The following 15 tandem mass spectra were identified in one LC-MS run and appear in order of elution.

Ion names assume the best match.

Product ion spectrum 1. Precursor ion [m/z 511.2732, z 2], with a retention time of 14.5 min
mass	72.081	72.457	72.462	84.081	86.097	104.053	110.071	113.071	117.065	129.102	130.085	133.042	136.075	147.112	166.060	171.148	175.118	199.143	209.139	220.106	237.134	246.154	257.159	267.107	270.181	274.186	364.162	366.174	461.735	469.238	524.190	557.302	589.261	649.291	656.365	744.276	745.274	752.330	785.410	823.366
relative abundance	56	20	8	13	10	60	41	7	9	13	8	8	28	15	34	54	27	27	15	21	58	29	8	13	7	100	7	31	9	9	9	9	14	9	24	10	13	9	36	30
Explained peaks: immonium V 72.081 | immonium H 110.071 | y1 175.118 | a2 209.139 | b2 237.134 | y2-17 257.159 | internal-HE 267.107 | y2 274.186 | b3 366.174 | y8^2 461.735 | y4-17 469.238 | y5 557.302 | y6 656.365 | y7 785.410
Assignment: VHEVAPDVR (confidence 99%)
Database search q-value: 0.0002 | Taxon: Nitrospira moscoviensis

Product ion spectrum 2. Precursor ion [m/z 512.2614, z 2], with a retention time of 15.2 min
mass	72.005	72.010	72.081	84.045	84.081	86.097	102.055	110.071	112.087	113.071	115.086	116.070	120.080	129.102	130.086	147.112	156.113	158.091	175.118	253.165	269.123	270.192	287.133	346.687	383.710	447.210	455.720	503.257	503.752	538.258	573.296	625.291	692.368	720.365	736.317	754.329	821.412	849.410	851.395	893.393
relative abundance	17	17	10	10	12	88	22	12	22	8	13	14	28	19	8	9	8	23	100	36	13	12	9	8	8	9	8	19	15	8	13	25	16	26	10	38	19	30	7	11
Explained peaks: immonium E-18 84.045 | immonium L/I 86.097 | immonium E 102.055 | immonium R-17 112.087 | immonium F 120.080 | y1-17 158.091 | y1 175.118 | b2-17 253.165 | b2 270.192 | y2-17 287.133 | y7-17^2 447.210 | y7^2 455.720 | p-18^2 503.257 | p-17^2 503.752 | y4 538.258 | b5 573.296 | y5 625.291 | a6 692.368 | b6 720.365 | y6-18 736.317 | y6 754.329 | a7 821.412 | b7 849.410
Assignment: LRESSFER (confidence 99%)
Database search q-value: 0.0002 | Taxon: Nitrospira moscoviensis

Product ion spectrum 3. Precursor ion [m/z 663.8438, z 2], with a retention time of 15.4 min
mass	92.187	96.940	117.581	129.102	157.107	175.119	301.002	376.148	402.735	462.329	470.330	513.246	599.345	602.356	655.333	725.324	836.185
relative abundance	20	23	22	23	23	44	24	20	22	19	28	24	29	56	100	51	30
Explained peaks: y1-18 157.107 | y1 175.119 | b4 513.246 | y5 602.356 | p-17^2 655.333 | b6 725.324
Assignment: RQNNPDNVTLR (confidence 90%)
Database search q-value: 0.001 | Taxon: Nitrospira moscoviensis

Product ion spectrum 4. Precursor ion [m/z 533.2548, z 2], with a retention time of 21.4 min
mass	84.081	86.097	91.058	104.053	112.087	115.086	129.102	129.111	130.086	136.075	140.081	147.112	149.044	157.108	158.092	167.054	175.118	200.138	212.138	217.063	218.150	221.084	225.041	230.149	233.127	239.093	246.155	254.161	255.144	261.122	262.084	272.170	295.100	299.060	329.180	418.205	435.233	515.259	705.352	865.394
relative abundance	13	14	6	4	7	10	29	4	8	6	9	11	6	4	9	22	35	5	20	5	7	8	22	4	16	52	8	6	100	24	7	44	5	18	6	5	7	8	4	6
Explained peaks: immonium K-17 84.081 | immonium M 104.053 | y1-18 129.102 | y1-17 130.086 | y1 147.112 | y2-18 200.138 | y2 218.150 | b2 262.084 | y3-18 329.180 | y6 705.352
Assignment: M(ox)NVMQVEAK (confidence 85%)
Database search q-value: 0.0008 | Taxon: Nitrospira moscoviensis

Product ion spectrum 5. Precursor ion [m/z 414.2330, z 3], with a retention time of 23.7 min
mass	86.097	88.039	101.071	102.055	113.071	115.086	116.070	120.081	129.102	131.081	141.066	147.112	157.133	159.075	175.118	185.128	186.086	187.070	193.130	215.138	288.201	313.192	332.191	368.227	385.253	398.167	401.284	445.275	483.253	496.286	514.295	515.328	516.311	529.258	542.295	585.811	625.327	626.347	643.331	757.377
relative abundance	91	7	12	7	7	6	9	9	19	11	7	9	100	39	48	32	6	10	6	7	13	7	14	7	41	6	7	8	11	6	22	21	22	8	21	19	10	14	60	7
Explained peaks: immonium L/I 86.097 | immonium D 88.039 | immonium Q 101.071 | y1-18 129.102 | y1 147.112 | y3 332.191 | y4 445.275 | y5 516.311 | b5 529.258
Assignment: IKDGDPVALGQK (confidence 90%)
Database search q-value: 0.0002 | Taxon: Nitrospira moscoviensis

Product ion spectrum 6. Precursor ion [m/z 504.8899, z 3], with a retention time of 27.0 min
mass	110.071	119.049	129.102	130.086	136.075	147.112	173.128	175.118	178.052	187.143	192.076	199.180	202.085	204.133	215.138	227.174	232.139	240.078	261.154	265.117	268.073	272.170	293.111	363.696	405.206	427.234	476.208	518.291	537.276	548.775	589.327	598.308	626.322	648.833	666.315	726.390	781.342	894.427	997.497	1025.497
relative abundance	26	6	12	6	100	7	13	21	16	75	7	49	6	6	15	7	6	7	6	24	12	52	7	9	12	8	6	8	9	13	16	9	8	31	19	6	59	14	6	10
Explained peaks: immonium H 110.071 | y1-18 129.102 | y1-17 130.086 | immonium Y 136.075 | y1 147.112 | y2 204.133 | y3 261.154 | a2 265.117 | b2 293.111 | y8^2 363.696 | y5 405.206 | y6 518.291 | y7 589.327 | y8 726.390
Assignment: YEESDYHAIGSGGK (confidence 99%)
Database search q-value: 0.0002 | Taxon: Nitrospira moscoviensis

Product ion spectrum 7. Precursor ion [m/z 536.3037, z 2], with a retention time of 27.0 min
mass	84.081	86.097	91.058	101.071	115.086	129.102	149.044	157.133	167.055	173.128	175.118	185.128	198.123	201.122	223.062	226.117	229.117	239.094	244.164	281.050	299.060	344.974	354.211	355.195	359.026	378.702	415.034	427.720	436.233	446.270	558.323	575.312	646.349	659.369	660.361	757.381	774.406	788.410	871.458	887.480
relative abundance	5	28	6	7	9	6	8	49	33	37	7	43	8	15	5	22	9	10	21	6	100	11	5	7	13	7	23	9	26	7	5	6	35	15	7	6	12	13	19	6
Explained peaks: immonium K-17 84.081 | immonium L/I 86.097 | immonium Q 101.071 | y1-18 129.102 | a2 157.133 | b2 185.128 | y2 244.164 | y3-18 354.211 | y3-17 355.195 | y5 558.323 | y6 659.369 | y7 788.410 | y8 887.480
Assignment: ALVETSVQPK (confidence 99%)
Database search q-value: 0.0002 | Taxon: Nitrospira moscoviensis
Another precursor seems to contribute: TVPQAEALSR [z=2] - y1 175.118 | b2 201.122 | y4 446.270 | y5 575.312 | y6 646.349 | y7 774.406 | y8 871.458

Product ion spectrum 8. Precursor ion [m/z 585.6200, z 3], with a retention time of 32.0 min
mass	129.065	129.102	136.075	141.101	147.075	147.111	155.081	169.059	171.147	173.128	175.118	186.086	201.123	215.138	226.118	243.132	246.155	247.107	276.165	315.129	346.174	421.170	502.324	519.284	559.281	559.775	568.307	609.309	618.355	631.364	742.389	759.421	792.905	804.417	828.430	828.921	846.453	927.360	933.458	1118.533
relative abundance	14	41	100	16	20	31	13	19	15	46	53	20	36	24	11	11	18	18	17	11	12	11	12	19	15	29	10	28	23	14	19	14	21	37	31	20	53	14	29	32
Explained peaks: immonium Y 136.075 | a2 147.075 | y1 175.118 | internal-GQE 315.129 | b4-18 421.170 | y4 519.284 | y10^2 559.775 | y11^2 609.309 | y5 618.355 | y7 804.417 | y8 933.458 | y10 1118.533
Assignment: SSYTVVGQEGEVSKER (confidence 90%)
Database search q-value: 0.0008 | Taxon: Nitrospira moscoviensis

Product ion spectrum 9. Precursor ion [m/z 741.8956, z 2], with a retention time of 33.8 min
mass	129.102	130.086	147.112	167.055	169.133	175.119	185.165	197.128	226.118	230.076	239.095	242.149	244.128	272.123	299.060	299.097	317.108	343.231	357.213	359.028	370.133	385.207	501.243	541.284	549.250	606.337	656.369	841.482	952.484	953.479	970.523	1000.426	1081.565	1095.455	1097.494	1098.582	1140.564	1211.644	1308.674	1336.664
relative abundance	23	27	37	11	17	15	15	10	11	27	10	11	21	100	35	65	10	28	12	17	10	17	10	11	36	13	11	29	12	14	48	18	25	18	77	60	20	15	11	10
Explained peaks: y1-18 129.102 | y1-17 130.086 | y1 147.112 | internal-PV-28 169.133 | internal-PV 197.128 | internal-IQ 242.149 | a3 244.128 | b3 272.123 | y3 343.231 | a4 357.213 | b4 385.207 | y9-17^2 541.284 | y10^2 606.337 | y7 841.482 | y8 970.523 | y9-17 1081.565 | y9 1098.582 | b10 1140.564 | a12 1308.674 | b12 1336.664
Assignment: GDVIQEVNREPVK (confidence 99%)
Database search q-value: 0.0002 | Taxon: Nitrospira moscoviensis

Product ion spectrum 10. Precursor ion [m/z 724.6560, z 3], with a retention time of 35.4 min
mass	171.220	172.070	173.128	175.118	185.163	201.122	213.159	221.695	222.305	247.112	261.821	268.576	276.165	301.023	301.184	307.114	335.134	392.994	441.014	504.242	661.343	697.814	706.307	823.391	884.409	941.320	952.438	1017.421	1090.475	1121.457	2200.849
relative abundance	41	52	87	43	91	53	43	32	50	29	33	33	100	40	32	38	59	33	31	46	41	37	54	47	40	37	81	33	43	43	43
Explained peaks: b2 172.070 | y1 175.118 | y2 276.165 | b3 335.134 | y13^2 706.307 | y10 1090.475
Assignment: NGYAAIGNPSHEESPAGEDTR (confidence 90%)
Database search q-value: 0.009 | Taxon: Nitrospira moscoviensis

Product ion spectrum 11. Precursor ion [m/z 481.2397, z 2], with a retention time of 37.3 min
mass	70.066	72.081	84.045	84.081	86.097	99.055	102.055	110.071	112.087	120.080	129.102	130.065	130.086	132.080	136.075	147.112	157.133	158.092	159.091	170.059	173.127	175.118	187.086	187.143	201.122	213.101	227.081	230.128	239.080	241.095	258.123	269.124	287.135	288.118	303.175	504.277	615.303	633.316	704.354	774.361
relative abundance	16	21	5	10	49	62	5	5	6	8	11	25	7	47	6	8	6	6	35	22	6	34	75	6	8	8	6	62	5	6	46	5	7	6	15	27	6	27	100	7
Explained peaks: immonium E-18 84.045 | immonium L/I 86.097 | immonium E 102.055 | immonium R-17 112.087 | y1-17 158.092 | immonium W 159.091 | internal-SL-28 173.127 | y1 175.118 | internal-SL 201.122 | a2 230.128 | b2 258.123 | y2-17 287.135 | internal-AES 288.118 | y4 504.277 | y5-18 615.303 | y5 633.316 | y6 704.354
Assignment: AWAESLER (confidence 98%)
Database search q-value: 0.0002 | Taxon: Nitrospira moscoviensis

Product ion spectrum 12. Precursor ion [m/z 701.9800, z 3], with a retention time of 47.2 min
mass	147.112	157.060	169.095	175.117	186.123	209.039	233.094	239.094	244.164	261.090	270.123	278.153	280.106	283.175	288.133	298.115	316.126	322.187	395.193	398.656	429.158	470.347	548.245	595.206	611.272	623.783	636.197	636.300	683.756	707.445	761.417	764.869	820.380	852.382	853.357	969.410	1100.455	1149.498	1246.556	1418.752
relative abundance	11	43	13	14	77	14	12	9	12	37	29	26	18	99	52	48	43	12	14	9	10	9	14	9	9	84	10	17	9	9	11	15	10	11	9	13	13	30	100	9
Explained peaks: y1 147.112 | internal-PA 169.095 | internal-GK 186.123 | internal-ME-28 233.094 | internal-ME 261.090 | y2 278.153 | internal-PGK 283.175 | a2 288.133 | b2-18 298.115 | b2 316.126 | internal-PPAE 395.193 | b3-18 429.158 | y12^2 623.783 | y6 636.300 | y15^2 764.869 | y16-18^2 820.380 | y8 852.382 | y11 1149.498 | y12 1246.556
Assignment: EWMEPGKPPAESEGTAEMK (confidence 90%)
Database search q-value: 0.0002 | Taxon: Nitrospira moscoviensis

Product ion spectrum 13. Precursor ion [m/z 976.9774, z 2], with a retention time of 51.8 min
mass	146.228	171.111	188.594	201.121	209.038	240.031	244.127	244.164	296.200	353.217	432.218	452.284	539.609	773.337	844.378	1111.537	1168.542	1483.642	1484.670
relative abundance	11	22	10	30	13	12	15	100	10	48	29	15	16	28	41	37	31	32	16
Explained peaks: b2 171.111 | internal-VT 201.121 | b4-18 353.217 | y3 432.218 | b5-18 452.284 | y6 773.337 | y7 844.378 | y10 1111.537 | y11 1168.542 | y14 1483.642
Assignment: AVVTVADEGPGIAPEDQER (confidence 90%)
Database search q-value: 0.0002 | Taxon: Nitrospira moscoviensis

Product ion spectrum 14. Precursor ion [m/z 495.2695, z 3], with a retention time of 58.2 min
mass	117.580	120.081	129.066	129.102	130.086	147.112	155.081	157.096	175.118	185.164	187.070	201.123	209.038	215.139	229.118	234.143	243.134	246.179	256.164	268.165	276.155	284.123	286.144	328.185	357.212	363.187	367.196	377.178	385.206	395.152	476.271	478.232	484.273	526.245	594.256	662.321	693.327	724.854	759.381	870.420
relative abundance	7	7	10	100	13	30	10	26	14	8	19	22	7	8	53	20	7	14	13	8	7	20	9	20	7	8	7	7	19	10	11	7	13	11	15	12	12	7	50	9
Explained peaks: a2 129.102 | y1-17 130.086 | y1 147.112 | internal-PG 155.081 | b2 157.096 | internal-GE 187.070 | internal-VE-28 201.123 | internal-EL-28 215.139 | internal-VE 229.118 | y2 234.143 | internal-EL 243.134 | b3 256.164 | internal-PGE 284.123 | internal-VVE 328.185 | a4 357.212 | y3 363.187 | b4-18 367.196 | b4 385.206 | y4 476.271 | b5 484.273 | internal-PGELE 526.245 | y6 662.321 | y7 759.381 | y8-17 870.420
Assignment: GVVEVIQPGELESK (confidence 99%)
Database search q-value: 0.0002 | Taxon: Nitrospira moscoviensis

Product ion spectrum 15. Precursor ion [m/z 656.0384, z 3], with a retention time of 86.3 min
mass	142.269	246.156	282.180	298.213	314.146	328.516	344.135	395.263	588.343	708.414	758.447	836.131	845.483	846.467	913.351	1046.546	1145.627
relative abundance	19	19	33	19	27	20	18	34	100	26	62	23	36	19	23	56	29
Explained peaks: y2 246.156 | internal-PLA 282.180 | internal-LAL 298.213 | b3 314.146 | internal-PLAL 395.263 | y6 588.343 | b7 708.414 | y8 758.447 | y9 845.483 | y12 1046.546 | y13 1145.627
Assignment: ANQPLALIVGGSSGIGLATAR (confidence 90%)
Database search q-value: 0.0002 | Taxon: Nitrospira moscoviensis

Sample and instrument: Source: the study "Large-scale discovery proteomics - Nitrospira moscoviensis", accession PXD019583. The sample was obtained from Nitrospira moscoviensis. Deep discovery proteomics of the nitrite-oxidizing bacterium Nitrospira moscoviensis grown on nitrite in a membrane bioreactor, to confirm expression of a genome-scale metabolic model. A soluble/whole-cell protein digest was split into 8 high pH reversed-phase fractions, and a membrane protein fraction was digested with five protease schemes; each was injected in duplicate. Experimental condition: run type: fraction series; strain: M-1; genome: NZ_CP011801.1; material: cells; medium: NOB mineral salts medium with nitrite; setting: membrane bioreactor, steady state; extract: soluble protein fraction, high pH reversed-phase fractionated; fraction: high pH fraction 2. Protease for the digest: trypsin. Tandem mass spectra were obtained on Q Exactive.